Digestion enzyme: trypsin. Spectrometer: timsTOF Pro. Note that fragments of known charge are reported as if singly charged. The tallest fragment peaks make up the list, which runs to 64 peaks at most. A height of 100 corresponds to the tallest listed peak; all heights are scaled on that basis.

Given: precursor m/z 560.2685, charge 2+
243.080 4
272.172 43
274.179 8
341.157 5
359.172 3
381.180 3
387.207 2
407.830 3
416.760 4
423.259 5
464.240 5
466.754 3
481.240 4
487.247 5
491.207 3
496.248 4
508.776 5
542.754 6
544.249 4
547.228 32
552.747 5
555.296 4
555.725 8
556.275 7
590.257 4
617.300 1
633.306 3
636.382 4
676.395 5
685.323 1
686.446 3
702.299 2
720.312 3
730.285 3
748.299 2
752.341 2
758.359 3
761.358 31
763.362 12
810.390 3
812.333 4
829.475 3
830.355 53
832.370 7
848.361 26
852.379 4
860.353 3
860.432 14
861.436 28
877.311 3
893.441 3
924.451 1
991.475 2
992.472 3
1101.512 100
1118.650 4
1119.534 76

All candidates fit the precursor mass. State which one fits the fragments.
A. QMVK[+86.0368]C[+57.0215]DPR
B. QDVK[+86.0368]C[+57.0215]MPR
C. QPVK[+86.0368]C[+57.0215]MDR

QMVK[+86.0368]C[+57.0215]DPR (A).

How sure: 90%
Peak identities: 830.355 b6-H2O; 272.172 y2; 547.228 y4; 761.358 y5; 848.361 b6; 860.432 y6; 556.275 b4-NH3; 555.296 b4-H2O; 496.248 y7 2+; 243.080 b2-NH3; 381.180 y5 2+; 359.172 b3; 991.475 y7